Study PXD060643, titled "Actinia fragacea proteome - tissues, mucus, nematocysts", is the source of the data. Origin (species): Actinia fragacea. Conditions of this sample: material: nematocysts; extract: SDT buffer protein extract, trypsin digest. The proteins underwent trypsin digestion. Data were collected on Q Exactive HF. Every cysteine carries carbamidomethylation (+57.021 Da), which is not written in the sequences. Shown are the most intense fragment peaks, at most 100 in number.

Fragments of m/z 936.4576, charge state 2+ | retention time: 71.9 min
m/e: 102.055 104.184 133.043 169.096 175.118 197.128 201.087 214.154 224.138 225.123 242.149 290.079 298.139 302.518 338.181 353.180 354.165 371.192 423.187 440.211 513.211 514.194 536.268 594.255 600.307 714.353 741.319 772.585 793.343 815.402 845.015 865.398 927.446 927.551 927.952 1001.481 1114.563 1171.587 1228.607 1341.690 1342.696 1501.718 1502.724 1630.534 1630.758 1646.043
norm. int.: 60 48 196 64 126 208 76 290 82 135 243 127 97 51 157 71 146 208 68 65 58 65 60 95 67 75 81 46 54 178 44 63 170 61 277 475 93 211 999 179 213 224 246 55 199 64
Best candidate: QLECIGGIWTNYVYR (confidence 0.99)
Elemental formula: C85H126N22O24S
Intensity explained: 82%
Order not shown by the fragments: Q1-L2, Y12-V13
Assigned peaks: 102.055 imm. E | 133.043 imm. C(cam) | 175.118 y1 | 214.154 a2 | 224.138 b2-H2O | 225.123 b2-NH3 | 242.149 b2 | 290.079 internal EC | 338.181 y2 | 353.180 b3-H2O | 354.165 b3-NH3 | 371.192 b3 | 513.211 b4-H2O | 514.194 b4-NH3 | 600.307 y4 | 714.353 y5 | 741.319 b7-NH3 | 815.402 y6 | 927.446 precursor-H2O++ | 927.952 precursor-H2O++ iso1 | 1001.481 y7 | 1114.563 y8 | 1171.587 y9 | 1228.607 y10 | 1341.690 y11 | 1342.696 y11 iso1 | 1501.718 y12 | 1502.724 y12 iso1 | 1630.758 y13